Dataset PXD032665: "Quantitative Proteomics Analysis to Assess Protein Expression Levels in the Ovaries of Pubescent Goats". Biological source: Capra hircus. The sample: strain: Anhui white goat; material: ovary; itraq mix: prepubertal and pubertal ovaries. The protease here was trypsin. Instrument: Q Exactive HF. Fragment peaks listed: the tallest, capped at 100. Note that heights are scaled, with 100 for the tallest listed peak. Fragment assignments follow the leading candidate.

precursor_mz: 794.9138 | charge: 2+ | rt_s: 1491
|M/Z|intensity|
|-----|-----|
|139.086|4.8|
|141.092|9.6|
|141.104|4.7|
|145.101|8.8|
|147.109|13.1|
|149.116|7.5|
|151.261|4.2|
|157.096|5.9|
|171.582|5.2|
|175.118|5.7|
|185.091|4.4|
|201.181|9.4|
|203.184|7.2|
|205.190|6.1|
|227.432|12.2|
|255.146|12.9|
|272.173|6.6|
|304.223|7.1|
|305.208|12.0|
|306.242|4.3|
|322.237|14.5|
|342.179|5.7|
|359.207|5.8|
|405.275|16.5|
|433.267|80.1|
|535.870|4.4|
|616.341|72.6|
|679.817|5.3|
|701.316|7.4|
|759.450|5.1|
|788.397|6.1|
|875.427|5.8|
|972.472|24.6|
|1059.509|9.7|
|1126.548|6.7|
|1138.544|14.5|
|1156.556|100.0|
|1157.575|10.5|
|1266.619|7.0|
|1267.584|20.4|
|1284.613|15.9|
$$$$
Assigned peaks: y(1)+ 175.118, y(2)+ 272.173, y(3)+ 359.207, y(6)+ 616.341, y(8)+ 788.397, y(9)+ 875.427, y(10)+ 972.472, y(11)+ 1059.509, y(12)+ 1156.556, b(1)+ 433.267, y(2)-NH3+ 255.146, y(3)-NH3+ 342.179, y(12)-H2O+ 1138.544, a(1)+ 405.275, int(PS-CO) 157.096, int(PS) 185.091
Best match: (+304.21)-QPSPSGDGSLSPR
Match probability: 99%
Modifications: an iTRAQ 8-plex tag on the N-terminus; Molecular formula: C59[13C]7H109N20[15N]O24; Calculated mass: 1587.8160 Da; Intensity explained: 64%; Cleavages seen: 9 of 12; Precursor neutral mass: 1587.813 Da; Order not shown by the fragments: G6-D7, G8-L10